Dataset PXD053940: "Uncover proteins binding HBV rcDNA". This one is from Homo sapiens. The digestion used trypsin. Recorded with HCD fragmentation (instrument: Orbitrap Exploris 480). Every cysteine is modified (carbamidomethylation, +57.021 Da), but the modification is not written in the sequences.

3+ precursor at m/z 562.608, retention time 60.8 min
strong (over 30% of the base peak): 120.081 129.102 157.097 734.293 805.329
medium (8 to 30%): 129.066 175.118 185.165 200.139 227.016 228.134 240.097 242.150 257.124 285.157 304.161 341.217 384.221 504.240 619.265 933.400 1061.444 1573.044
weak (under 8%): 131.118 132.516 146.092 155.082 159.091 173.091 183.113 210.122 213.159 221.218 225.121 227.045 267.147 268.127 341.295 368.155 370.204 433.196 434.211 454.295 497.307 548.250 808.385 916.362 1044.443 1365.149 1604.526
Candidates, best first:
- (carb)-IQVLQQQADDAEER, 85%
- another sequence or form, 15%
Modifications: carbamylation on the N-terminus | Chemical formula: C68H112N22O28 | Backbone bonds with an ion: 11 of 13 | Order taken from the database: A11-E12
Assignments: 129.102 = a1 | 157.097 = b1 | 175.118 = y1 | 185.165 = int(VL-28) | 200.139 = int(QV-28) | 213.159 = int(VL) | 228.134 = int(QV) | 242.150 = int(LQ) | 257.124 = int(QQ) | 267.147 = b2-18 | 268.127 = b2-17 | 285.157 = b2 | 304.161 = y2 | 341.217 = int(QVL) | 384.221 = b3 | 497.307 = b4 | 504.240 = y4 | 619.265 = y5 | 734.293 = y6 | 805.329 = y7 | 916.362 = y8-17 | 1061.444 = y9